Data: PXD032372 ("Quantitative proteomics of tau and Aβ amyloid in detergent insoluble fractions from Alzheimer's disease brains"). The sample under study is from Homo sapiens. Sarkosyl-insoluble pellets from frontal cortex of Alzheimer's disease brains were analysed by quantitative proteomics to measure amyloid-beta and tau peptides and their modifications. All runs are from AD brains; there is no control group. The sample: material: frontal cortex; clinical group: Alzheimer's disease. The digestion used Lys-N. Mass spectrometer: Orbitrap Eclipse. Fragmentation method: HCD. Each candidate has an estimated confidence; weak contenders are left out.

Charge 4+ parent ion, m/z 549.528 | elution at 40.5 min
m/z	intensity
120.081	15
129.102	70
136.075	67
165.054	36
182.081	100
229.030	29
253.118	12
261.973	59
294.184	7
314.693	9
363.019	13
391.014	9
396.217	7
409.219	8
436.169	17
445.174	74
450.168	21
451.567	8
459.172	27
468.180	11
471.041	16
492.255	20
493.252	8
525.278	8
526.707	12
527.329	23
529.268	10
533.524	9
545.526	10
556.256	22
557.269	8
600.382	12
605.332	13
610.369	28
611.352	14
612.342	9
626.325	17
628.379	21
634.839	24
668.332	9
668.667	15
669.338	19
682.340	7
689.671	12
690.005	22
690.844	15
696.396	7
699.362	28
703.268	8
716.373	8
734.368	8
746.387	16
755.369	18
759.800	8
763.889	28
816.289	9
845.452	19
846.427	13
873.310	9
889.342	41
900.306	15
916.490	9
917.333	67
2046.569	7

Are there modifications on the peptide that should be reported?
Yes. Reportable: oxidation on M15.

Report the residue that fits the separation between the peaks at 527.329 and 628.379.
The residue matching the gap of 101.050 is threonine (T), residue mass 101.048.

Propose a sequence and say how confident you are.
KIRETGERPSNEEIM(ox)RFS
Match confidence: 99%

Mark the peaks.
imm. F at 120.08; y2 at 253.12; b5^2 at 314.69; y3 at 409.22; y4-64 at 492.26; b4 at 527.33; y4 at 556.26; a5 at 600.38; b5-18 at 610.37; b5-17 at 611.35; b11-17^2 at 626.33; b5 at 628.38; b11^2 at 634.84; y5 at 669.34; y17^3 at 689.67; y17^3 iso1 at 690.01; b12-17^2 at 690.84; b12^2 at 699.36; b13-17^2 at 755.37; b13^2 at 763.89

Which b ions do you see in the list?
b4, b5, b11, b12 and b13.

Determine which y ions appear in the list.
y2, y3, y4, y5 and y17.

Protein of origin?
Mitochondrial proton/calcium exchanger protein (LETM1, O95202), residues 292 to 309.

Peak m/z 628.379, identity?
m/z 628.379 = b5; the first 5 residues (KIRET), charge 1+.